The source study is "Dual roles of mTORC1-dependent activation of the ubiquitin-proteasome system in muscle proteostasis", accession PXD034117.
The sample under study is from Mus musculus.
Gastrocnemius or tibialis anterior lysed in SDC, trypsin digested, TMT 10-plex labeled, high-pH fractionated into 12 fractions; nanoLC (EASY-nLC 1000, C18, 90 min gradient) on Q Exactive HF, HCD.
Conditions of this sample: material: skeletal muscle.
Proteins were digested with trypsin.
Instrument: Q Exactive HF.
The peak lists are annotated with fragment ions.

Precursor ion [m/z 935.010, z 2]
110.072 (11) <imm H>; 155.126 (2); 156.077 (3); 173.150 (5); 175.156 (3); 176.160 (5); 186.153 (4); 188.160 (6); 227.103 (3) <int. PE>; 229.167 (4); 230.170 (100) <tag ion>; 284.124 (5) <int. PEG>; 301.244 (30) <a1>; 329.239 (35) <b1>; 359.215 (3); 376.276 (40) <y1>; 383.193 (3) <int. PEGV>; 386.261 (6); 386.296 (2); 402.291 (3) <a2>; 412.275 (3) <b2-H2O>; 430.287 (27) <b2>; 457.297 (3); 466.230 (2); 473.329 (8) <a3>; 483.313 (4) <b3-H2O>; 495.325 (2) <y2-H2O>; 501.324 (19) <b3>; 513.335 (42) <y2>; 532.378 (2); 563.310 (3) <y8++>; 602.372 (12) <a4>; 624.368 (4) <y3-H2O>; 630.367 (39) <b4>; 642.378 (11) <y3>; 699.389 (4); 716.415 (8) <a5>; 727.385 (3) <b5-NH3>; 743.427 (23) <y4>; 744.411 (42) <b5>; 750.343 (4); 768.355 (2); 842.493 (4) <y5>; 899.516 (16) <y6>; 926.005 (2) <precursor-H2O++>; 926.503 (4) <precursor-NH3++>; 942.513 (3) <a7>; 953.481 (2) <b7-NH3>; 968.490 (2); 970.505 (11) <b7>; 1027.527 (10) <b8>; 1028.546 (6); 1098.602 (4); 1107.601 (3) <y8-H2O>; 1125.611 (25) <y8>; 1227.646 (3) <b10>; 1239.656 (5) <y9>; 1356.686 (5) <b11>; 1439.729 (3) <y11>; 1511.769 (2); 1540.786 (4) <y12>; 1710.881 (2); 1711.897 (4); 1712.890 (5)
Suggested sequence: [TMT6plex]-VTAENPEGVTEHK[TMT6plex] 99%
PTMs: a TMT 6/10/11-plex tag on the N-terminus and a TMT 6/10/11-plex tag on K13
Molecular formula: C75[13C]8H135N19[15N]2O27
Bond coverage: 11 of 12
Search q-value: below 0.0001
Protein: Titin (Ttn, A2ASS6)
Protein's organism: Mus musculus
Observed mass: 1868.005 Da